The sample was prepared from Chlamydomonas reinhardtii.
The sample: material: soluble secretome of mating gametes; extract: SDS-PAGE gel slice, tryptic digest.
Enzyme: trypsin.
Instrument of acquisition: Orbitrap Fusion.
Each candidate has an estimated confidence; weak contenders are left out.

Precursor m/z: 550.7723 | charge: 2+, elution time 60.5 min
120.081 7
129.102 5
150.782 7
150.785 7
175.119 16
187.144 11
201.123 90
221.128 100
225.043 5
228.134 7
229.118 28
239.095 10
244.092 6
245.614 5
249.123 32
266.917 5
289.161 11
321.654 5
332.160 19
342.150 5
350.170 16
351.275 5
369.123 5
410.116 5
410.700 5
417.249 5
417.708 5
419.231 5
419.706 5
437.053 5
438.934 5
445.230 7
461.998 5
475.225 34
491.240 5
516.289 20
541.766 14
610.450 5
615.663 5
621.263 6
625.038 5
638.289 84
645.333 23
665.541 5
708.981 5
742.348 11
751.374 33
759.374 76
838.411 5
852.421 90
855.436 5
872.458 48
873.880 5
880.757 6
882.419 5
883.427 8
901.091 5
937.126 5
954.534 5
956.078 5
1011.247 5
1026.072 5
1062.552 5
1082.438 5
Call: TFTIYGNER
P(correct): 0.99
PTMs: none | Chemical formula: C49H73N13O16 | Calculated monoisotopic mass: 1099.5298 Da | Share of listed intensity explained: 47% | Backbone bonds with an ion: 5 of 8 | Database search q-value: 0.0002 | Observed mass: 1099.530 Da | Order taken from the database: T1-F2, G6-E8
Peak annotations:
mz,ion
221.128,a2
852.421,y7
638.289,y5
475.225,y4
751.374,y6
249.123,b2
332.160,b3-18
350.170,b3
175.119,y1
541.766,precursor-18^2
120.081,imm F
621.263,y5-17
244.092,internal-NE
491.240,y8-18^2
417.708,y7-18^2